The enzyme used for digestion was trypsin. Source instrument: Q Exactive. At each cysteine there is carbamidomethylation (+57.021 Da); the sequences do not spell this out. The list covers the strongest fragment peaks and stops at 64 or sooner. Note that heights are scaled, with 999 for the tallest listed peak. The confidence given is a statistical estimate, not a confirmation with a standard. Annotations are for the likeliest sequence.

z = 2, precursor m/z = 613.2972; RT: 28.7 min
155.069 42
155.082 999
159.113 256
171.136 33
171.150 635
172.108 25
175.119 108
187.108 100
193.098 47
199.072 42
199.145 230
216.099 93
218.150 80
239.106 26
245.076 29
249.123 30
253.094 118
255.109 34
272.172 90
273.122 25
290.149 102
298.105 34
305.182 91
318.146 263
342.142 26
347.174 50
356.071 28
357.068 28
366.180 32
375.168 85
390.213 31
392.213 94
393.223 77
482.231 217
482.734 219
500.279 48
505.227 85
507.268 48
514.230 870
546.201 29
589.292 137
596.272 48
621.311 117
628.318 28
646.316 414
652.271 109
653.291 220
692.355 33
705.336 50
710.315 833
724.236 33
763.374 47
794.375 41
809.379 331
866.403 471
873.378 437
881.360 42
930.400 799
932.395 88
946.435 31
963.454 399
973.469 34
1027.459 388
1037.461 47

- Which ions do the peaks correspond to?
  155.08,internal-PG
171.15,a2
199.15,b2
218.15,y2
305.18,y3
318.15,y7-H2O(2+)
375.17,internal-PGYG
392.21,y4
482.23,y11-CH4SO(2+)
482.73,y11-CH4SO(2+) 13C
505.23,y11-H2O(2+)
514.23,y11(2+)
589.29,y7-CH4SO
596.27,y6
646.32,y8-CH4SO
653.29,y7
710.32,y8
809.38,y9-CH4SO
866.40,y10-CH4SO
873.38,y9
930.40,y10
963.45,y11-CH4SO
1027.46,y11

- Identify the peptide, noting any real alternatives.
  VVPGYGGGM[Oxidation]SSAK
Reliability: secure, 99%
Other candidates: none close